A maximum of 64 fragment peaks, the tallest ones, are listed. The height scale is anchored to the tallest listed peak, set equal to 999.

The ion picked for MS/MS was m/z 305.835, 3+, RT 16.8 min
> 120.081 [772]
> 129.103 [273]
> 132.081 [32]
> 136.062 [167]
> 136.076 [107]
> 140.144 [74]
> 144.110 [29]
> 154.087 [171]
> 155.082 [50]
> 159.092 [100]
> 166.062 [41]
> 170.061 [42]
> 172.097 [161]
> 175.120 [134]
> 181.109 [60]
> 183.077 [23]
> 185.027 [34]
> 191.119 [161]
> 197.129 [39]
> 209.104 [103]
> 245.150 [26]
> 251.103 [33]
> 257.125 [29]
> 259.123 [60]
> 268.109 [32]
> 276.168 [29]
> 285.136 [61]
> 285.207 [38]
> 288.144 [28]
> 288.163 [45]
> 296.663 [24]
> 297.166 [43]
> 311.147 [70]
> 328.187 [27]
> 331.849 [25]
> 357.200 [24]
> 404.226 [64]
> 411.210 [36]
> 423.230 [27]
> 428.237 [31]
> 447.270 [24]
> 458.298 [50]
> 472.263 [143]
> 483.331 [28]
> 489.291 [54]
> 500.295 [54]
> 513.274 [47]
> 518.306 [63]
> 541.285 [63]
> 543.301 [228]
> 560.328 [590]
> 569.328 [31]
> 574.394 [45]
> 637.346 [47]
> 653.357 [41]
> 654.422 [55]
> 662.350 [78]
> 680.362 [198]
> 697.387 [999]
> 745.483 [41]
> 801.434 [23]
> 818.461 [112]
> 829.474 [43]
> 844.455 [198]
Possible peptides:
1. AFHAGRTR: 99%
PTMs: none
Chemical formula: C39H62N16O10
Theoretical neutral mass: 914.4835 Da
Bond coverage: 6 of 7
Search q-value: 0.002
Organism: Homo sapiens
Measured neutral mass: 914.483 Da
Matched peaks: 175.120 (y1), 276.168 (y2), 489.291 (y4), 245.150 (y4²⁺), 560.328 (y5), 697.387 (y6), 844.455 (y7), 472.263 (y4-NH3), 543.301 (y5-NH3), 680.362 (y6-NH3), 191.119 (a2), 181.109 (internal HA-CO), 209.104 (internal HA), 285.136 (internal FH), 120.081 (Imm-F)

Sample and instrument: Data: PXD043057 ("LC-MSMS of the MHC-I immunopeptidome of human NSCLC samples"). Derived from Homo sapiens. Conditions of this sample: material: lung tumor tissue; clinical group: non-small cell lung carcinoma; extract: MHC class I immunoprecipitation (W6/32), eluted peptides. Prep note: protease digestion skipped. Source instrument: orbitrap.